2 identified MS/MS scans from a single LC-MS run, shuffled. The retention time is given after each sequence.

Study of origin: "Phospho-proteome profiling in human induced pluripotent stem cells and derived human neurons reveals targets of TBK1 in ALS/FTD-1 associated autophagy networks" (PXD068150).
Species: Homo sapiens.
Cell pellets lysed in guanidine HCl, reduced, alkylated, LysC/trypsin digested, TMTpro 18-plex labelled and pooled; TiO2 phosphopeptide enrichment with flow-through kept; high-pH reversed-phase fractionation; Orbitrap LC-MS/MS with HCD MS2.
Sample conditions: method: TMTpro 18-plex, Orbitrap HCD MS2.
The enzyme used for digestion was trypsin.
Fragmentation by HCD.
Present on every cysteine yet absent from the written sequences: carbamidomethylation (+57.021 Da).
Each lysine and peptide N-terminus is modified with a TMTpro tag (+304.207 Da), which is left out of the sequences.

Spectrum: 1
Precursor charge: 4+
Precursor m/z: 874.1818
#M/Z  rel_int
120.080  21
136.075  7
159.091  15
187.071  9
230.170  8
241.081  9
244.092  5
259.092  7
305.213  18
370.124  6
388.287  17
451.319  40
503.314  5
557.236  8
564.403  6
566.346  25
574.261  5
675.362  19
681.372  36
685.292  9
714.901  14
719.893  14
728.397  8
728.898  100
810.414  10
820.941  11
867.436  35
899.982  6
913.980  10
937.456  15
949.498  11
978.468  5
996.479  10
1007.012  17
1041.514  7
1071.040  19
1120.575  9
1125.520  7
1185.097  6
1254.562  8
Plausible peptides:
  PTGDFDSKPSWADQVEEEGEDDK - 99%
Peak identities: 120.080 is immonium F, 159.091 is immonium W, 187.071 is int(AD), 241.081 is int(EE-H2O), 244.092 is int(DQ), 259.092 is int(EE), 305.213 is cleaved tag, 451.319 is y1, 503.314 is b2, 557.236 is int(PSWAD), 566.346 is y2, 675.362 is b4, 681.372 is y3, 685.292 is int(PSWADQ), 719.893 is b8-H2O 2+, 728.898 is b8 2+, 810.414 is y4, 820.941 is b10 2+, 867.436 is y5, 913.980 is b11 2+, 937.456 is b6, 949.498 is b12 2+, 978.468 is y6-H2O, 996.479 is y6, 1007.012 is b13 2+, 1071.040 is b14 2+, 1120.575 is b15 2+, 1125.520 is y7, 1185.097 is b16 2+, 1254.562 is y8
RT (min): 157.1

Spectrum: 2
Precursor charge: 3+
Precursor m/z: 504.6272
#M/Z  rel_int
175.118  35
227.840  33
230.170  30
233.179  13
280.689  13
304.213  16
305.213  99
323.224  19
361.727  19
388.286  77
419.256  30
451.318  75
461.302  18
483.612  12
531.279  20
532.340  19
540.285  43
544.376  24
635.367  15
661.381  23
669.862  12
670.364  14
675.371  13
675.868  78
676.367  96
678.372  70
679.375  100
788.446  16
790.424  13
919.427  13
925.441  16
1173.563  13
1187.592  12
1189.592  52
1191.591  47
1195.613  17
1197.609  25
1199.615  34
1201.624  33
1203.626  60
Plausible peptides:
  NIEEDRK - 99%
Peak identities: 304.213 is y2 2+, 305.213 is cleaved tag, 361.727 is y3 2+, 419.256 is b1, 451.318 is y1, 531.279 is b6 2+, 532.340 is b2, 661.381 is b3, 790.424 is b4
RT (min): 84.6